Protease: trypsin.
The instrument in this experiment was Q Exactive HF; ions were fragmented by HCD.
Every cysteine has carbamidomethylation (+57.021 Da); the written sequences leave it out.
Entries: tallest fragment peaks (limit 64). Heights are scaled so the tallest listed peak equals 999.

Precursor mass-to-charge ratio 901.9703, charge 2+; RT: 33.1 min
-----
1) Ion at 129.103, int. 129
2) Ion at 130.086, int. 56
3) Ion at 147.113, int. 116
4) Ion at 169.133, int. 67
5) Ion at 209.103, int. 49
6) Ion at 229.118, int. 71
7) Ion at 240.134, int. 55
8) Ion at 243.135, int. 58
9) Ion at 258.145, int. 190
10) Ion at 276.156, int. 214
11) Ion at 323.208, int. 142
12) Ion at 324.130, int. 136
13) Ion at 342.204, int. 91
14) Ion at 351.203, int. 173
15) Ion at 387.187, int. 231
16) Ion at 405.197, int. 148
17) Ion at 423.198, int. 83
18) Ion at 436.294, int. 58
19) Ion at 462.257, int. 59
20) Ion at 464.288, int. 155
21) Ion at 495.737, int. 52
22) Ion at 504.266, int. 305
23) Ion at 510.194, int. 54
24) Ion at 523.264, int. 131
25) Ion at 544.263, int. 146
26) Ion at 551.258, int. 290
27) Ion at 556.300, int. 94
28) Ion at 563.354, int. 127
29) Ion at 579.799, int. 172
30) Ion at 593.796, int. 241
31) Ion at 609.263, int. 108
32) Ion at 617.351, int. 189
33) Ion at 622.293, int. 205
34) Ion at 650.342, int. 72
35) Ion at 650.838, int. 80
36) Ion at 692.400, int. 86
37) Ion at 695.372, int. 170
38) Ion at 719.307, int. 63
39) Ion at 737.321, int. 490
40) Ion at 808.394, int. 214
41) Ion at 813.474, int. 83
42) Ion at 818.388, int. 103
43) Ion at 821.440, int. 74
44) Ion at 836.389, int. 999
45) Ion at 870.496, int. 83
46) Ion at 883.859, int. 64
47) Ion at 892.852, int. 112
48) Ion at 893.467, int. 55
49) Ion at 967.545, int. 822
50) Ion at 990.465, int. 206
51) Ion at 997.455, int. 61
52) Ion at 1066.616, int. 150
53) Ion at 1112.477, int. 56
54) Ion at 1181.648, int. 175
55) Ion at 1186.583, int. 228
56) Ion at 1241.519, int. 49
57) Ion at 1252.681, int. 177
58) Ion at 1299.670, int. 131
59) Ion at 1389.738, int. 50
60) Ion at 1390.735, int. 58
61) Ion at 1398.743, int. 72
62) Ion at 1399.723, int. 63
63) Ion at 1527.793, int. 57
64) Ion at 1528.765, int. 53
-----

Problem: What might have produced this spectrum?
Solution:
1. AGVGEHADVPGPVIVEEK	confident, 99%

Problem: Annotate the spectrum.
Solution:
129.103	y1-H2O
130.086	y1-NH3
147.113	y1
209.103	internal HA
229.118	internal VE
258.145	y2-H2O
276.156	y2
324.130	internal GEH
342.204	internal IVE
351.203	internal VPGP
387.187	y3-H2O
405.197	y3
423.198	internal VGEH
464.288	internal PGPVI
495.737	b11^2
504.266	y4
523.264	a6
544.263	b12^2
551.258	b6
563.354	internal PGPVIV
593.796	b13^2
617.351	y5
622.293	b7
650.342	b14^2
650.838	b14^2 13C
695.372	y13^2
719.307	b8-H2O
737.321	b8
808.394	a9
813.474	y7
818.388	b9-H2O
836.389	b9
870.496	y8
967.545	y9
990.465	b11
1066.616	y10
1181.648	y11
1186.583	b13
1252.681	y12
1299.670	b14
1389.738	y13
1390.735	y13 13C
1398.743	b15
1527.793	b16

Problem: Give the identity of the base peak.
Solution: The identity of the m/z 836.389 peak is b9: the first 9 residues (AGVGEHADV), charge 1+.

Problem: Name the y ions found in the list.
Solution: y1, y2, y3, y4, y5, y7, y8, y9, y10, y11, y12 and y13.

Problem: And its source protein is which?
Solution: Titin (A0A480SN35), residues 17694 to 17711 (other genes whose proteins hold it: 20).

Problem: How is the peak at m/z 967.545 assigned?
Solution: m/z 967.545, ion y9, the last 9 residues (PGPVIVEEK), charge 1+.